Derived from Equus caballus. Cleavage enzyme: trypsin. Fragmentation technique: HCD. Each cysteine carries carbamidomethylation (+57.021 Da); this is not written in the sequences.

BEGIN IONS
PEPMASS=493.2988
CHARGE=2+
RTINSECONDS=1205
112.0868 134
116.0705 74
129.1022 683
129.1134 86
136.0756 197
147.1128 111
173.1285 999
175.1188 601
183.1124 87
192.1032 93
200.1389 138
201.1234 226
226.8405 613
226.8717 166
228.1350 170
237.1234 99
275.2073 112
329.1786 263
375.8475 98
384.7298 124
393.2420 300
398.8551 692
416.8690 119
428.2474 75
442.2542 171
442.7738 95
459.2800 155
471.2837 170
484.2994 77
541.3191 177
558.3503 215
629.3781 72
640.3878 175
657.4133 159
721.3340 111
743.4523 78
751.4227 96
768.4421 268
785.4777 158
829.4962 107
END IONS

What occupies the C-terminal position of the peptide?
Arginine, R.

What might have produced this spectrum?
TVQVVAGRR
Assignment confidence: secure
Close rivals: n/a

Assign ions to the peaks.
m/z 175.1188: y1 +R
m/z 459.2800: y4 +AGR
m/z 558.3503: y5 +V
m/z 657.4133: y6 +V
m/z 785.4777: y7 +Q
m/z 393.2420: y7^2+
m/z 442.7738: y8^2+ +V
m/z 201.1234: b2 +TV
m/z 329.1786: b3 +Q
m/z 428.2474: b4 +V
m/z 442.2542: y4-NH3
m/z 541.3191: y5-NH3
m/z 640.3878: y6-NH3
m/z 768.4421: y7-NH3
m/z 384.7298: y7-NH3^2+
m/z 183.1124: b2-H2O
m/z 173.1285: a2
m/z 484.2994: prec-H2O^2+
m/z 200.1389: internal VQ-CO
m/z 228.1350: internal VQ
m/z 112.0868: Imm-R-NH3
m/z 129.1134: Imm-R